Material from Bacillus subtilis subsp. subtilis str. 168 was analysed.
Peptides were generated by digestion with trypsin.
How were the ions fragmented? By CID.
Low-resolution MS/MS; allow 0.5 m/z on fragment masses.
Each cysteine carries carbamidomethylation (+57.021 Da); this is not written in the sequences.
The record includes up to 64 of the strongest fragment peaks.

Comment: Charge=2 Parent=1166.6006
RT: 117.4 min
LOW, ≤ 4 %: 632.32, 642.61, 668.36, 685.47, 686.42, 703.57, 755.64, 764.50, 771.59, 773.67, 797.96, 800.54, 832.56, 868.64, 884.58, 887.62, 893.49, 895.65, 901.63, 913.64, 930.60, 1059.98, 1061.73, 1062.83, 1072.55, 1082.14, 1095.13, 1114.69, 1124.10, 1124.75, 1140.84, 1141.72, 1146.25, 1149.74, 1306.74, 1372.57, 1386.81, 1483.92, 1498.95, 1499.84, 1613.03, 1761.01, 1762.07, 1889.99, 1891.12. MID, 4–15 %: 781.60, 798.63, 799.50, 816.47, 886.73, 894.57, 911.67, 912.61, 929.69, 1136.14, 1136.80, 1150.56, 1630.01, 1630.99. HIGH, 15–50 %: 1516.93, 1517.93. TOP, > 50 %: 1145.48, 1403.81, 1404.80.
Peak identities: 832.56 y(8) | 1061.73 y(11) | 1306.74 y(13) | 1403.81 y(14) | 1516.93 y(15) | 1761.01 y(17) | 1889.99 y(18) | 816.47 b(7) | 929.69 b(8) | 886.73 y(9)-NH3 | 1386.81 y(14)-NH3 | 1498.95 y(15)-H2O | 686.42 b(6)-NH3 | 798.63 b(7)-H2O | 911.67 b(8)-H2O | 1483.92 b(14)-NH3 | 901.63 a(8) | 887.62 y(9)-NH3 isotope | 930.60 b(8) isotope | 1062.83 y(11) isotope | 1404.80 y(14) isotope | 1517.93 y(15) isotope | 1891.12 y(18) isotope
Suggested sequence: (+43.01)-LTGKEMILPMNTGAEAVESAVK (0.50); else LTGK(+43.01)EMILPMNTGAEAVESAVK (0.35)
Species: Bacillus subtilis